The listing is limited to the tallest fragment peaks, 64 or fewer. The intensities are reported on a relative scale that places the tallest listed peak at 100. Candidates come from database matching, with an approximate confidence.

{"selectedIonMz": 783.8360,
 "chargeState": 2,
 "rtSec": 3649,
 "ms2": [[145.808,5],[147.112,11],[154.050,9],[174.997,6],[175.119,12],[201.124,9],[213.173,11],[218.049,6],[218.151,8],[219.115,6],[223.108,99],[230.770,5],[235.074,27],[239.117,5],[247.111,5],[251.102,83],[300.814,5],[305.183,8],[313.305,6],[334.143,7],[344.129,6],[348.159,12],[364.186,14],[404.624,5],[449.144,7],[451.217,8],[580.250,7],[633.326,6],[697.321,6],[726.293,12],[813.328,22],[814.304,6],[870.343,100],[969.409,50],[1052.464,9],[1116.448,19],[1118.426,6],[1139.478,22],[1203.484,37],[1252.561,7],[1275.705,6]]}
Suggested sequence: SYLSM[Oxidation]VGSC[Carbamidomethyl]C[Carbamidomethyl]TSAK - 99%
Modified residues: oxidation on M5, carbamidomethylation on C9 and carbamidomethylation on C10 | Precursor mass error: +3.2 ppm | Bonds covered: 10 of 13 | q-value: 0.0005 | Protein match: Vitamin D-binding protein (Gc, P04276) | Location: 181-194 | Species: Rattus norvegicus | Observed mass: 1565.657 Da | Order taken from the database: S1-Y2, C9-T11
Matched peaks:
- y1, 147.11
- y2-NH3, 201.12
- y2, 218.15
- internal-M[Oxidation]V-CO, 219.12
- a2, 223.11
- internal-SM[Oxidation], 235.07
- internal-M[Oxidation]V, 247.11
- b2, 251.10
- y3, 305.18
- internal-SM[Oxidation]V, 334.14
- internal-LSM[Oxidation], 348.16
- b3, 364.19
- b4, 451.22
- b5-H2O, 580.25
- b6-CH4SO, 633.33
- b6, 697.32
- y6, 726.29
- y7, 813.33
- y8, 870.34
- y9, 969.41
- y10, 1116.45
- y11-CH4SO, 1139.48
- y11, 1203.48
- y12-CH4SO, 1252.56

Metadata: Source species: Rattus norvegicus. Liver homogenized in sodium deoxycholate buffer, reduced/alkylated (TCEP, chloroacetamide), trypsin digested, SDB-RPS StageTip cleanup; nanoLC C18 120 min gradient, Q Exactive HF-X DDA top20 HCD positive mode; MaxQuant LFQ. Experimental condition: strain: Sprague-Dawley; material: liver; treatment: disulfiram; dose: 100 mg/kg body weight; medium: standard diet; time: 12 weeks. The digesting enzyme was trypsin. Which fragmentation method? HCD.